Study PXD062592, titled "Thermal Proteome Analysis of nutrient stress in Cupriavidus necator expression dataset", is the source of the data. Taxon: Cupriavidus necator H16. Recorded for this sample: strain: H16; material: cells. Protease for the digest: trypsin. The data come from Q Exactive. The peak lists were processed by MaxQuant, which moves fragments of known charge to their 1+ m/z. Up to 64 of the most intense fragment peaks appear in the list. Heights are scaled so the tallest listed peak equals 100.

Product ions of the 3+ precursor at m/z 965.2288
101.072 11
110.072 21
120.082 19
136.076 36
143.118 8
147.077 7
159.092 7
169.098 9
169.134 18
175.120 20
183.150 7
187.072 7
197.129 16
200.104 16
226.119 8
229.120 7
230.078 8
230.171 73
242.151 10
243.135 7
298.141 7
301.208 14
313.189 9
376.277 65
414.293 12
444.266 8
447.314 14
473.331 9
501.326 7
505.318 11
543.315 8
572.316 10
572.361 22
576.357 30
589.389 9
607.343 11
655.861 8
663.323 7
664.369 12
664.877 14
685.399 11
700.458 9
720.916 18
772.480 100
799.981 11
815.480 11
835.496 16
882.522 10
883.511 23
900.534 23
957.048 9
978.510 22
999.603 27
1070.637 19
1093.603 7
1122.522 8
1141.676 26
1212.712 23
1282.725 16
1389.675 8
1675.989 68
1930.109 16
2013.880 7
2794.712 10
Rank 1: ALSAK[TMT6plex]DAQELLAIQAAAVQPVAEK[TMT6plex]
Confidence: firm, 99%
PTMs: a TMT 6/10/11-plex tag on K5 and a TMT 6/10/11-plex tag on K24 | Mass error: -1.5 ppm | Matched intensity: 47% | Cleavages seen: 14 of 23 | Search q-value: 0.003 | From protein: Phasin (phaP1, Q0KBV4) | Location: 55-78 | Neutral mass: 2892.665 Da | Residues whose order the peaks leave open: A1-K5, A7-E9, I13-Q14, P20-V21
Annotation: y(1) at 376.277, y(2) at 505.318, y(3) at 576.357, y(5) at 772.480, y(6) at 900.534, y(7) at 999.603, y(8) at 1070.637, y(9) at 1141.676, y(10) at 1212.712, b(5) at 700.458, b(6) at 815.480, b(9)++ at 572.316, b(11)++ at 685.399, b(12)++ at 720.916, y(6)-H2O at 882.522, y(6)-NH3 at 883.511, int. AAV at 242.151, int. AIQ at 313.189, Q immonium at 101.072, tag ion at 230.171